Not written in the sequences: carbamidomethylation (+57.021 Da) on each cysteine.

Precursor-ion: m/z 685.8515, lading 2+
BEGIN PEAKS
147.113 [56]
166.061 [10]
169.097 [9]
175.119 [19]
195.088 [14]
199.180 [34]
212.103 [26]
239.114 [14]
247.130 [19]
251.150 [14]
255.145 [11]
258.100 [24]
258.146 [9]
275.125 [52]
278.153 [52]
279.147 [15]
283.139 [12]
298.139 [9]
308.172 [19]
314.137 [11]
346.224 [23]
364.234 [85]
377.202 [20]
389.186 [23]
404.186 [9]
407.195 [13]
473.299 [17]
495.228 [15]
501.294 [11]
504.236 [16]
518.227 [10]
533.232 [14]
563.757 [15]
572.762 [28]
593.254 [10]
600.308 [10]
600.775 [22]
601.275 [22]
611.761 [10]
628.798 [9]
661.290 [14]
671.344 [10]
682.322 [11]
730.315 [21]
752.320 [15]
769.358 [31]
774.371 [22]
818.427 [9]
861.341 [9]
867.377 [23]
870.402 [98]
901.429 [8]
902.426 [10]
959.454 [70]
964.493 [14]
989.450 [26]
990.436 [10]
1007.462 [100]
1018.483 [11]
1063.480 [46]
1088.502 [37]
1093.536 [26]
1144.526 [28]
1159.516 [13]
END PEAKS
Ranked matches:
- IIHHTSFQEMK (confidence 0.99)
Modified residues: none; Calculated monoisotopic mass: 1369.6813 Da; Mass error: +5.2 ppm; Matched intensity: 59%; Cleavages seen: 8 of 10; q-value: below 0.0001; Protein: Sulfotransferase 1E1 (SULT1E1, P49888); Protein positions: 222-232; Taxon: Homo sapiens; Order not fixed by the main ion series: F7-Q8
Fragment matches:
BEGIN PEAKS
147.113 [56] y1
166.061 [10] ?
169.097 [9] ?
175.119 [19] ?
195.088 [14] ?
199.180 [34] a2
212.103 [26] ?
239.114 [14] int HT
247.130 [19] int HH-CO
251.150 [14] int IH
255.145 [11] ?
258.100 [24] ?
258.146 [9] ?
275.125 [52] int HH
278.153 [52] y2
279.147 [15] ?
283.139 [12] ?
298.139 [9] ?
308.172 [19] ?
314.137 [11] ?
346.224 [23] b3-H2O
364.234 [85] b3
377.202 [20] ?
389.186 [23] y3-H2O
404.186 [9] ?
407.195 [13] y3
473.299 [17] a4
495.228 [15] y8-H2O²⁺
501.294 [11] b4
504.236 [16] y8²⁺
518.227 [10] y4-NH3
533.232 [14] ?
563.757 [15] y9-H2O²⁺
572.762 [28] y9²⁺
593.254 [10] ?
600.308 [10] ?
600.775 [22] ?
601.275 [22] ?
611.761 [10] ?
628.798 [9] ?
661.290 [14] ?
671.344 [10] ?
682.322 [11] y5
730.315 [21] ?
752.320 [15] y6-NH3
769.358 [31] y6
774.371 [22] ?
818.427 [9] b7-H2O
861.341 [9] ?
867.377 [23] ?
870.402 [98] y7
901.429 [8] ?
902.426 [10] ?
959.454 [70] ?
964.493 [14] b8
989.450 [26] y8-H2O
990.436 [10] y8-NH3
1007.462 [100] y8
1018.483 [11] ?
1063.480 [46] ?
1088.502 [37] ?
1093.536 [26] b9
1144.526 [28] y9
1159.516 [13] ?
END PEAKS

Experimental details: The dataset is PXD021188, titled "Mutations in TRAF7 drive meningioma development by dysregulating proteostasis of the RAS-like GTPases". The sample was prepared from Homo sapiens. Experimental condition: material: primary meningeal cells; extract: tryptic digest, total proteome. The peptides come from proteins digested with trypsin. Instrument: Q Exactive HF.